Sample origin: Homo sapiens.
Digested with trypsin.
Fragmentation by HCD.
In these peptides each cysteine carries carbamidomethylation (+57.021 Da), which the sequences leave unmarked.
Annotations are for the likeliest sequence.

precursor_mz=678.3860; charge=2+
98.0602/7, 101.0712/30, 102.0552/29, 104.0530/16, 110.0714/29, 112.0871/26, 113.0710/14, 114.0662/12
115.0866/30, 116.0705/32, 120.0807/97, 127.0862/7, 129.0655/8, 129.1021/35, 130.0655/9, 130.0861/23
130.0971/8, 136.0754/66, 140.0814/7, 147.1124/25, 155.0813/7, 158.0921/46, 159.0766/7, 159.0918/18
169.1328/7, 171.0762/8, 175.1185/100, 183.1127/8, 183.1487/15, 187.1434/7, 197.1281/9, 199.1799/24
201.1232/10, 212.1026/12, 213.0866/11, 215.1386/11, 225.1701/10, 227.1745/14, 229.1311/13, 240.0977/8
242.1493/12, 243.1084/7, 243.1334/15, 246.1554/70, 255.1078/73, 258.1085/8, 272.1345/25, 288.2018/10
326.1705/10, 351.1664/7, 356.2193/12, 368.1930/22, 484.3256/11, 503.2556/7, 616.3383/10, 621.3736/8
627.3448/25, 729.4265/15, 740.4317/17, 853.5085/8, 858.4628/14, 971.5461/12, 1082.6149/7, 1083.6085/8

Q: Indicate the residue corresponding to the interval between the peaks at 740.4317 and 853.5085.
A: The residue matching the gap of 113.0768 is leucine or isoleucine (L/I), residue mass 113.0841.

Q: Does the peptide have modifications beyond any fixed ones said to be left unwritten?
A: No, none.

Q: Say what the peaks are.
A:
y1 +R 175.1185
y2 +A 246.1554
y4 +QE 503.2556
y5 +L 616.3383
y6 +L 729.4265
y7 +E 858.4628
y8 +L 971.5461
b2 +DR 272.1345
b5 +LLE 627.3448
b6 +L 740.4317
b7 +L 853.5085
y1-17 158.0921
y2-17 229.1311
b2-17 255.1078
b3-17 368.1930
int. LLE 356.2193
Q immonium 101.0712
E immonium 102.0552
R-17 immonium 112.0871

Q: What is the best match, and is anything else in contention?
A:
- DRLLELLQEAR 99%

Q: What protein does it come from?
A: Prominin-2 (PROM2, Q8N271), residues 292 to 302.

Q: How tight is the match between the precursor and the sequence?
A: From the calculated m/z, 678.3857, an error of +0.4 ppm follows.

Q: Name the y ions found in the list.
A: y1, y2, y4, y5, y6, y7 and y8.